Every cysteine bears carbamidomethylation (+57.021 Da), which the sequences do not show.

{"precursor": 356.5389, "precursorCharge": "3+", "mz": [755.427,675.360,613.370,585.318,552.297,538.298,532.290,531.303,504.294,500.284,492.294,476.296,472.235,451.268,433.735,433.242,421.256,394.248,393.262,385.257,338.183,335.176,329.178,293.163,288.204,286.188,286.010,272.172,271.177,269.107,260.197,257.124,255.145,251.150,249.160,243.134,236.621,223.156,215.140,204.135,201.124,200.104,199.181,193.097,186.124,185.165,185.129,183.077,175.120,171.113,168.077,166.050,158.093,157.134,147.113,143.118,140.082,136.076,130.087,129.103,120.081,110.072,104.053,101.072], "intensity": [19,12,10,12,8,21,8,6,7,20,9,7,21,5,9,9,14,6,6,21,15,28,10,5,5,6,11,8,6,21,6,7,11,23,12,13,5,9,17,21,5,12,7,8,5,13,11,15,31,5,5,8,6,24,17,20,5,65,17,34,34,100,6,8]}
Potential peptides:
#1 IAQGLLHMGK (0.99)
Modified residues: none
Chemical formula: C47H82N14O12S
Theoretical neutral mass: 1066.5957 Da
Precursor mass error: -0.8 ppm
Cleavages seen: 7 of 9
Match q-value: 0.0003
Protein's organism: Neurospora crassa
Assignments: 147.11 is y1, 204.14 is y2, 335.18 is y3, 472.24 is y4, 236.62 is y4++, 585.32 is y5, 293.16 is y5++, 755.43 is y7, 185.13 is b2, 129.10 is y1-H2O, 130.09 is y1-NH3, 186.12 is y2-H2O, 433.74 is y8-NH3++, 157.13 is a2, 257.12 is internal-AQG, 421.26 is internal-GLLH, 101.07 is immonium Q, 104.05 is immonium M, 110.07 is immonium H

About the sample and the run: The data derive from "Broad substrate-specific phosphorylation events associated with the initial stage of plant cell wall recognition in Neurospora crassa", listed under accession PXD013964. Sampled organism(s): Neurospora crassa. Sample details: strain: FGSC 2489; genotype: wild type; medium: Vogel's salts, pre-grown on 2% sucrose; treatment: cellobiose; dose: 0.5%; time: 2 minute. The peptides result from digestion with trypsin. Acquisition instrument: Q Exactive.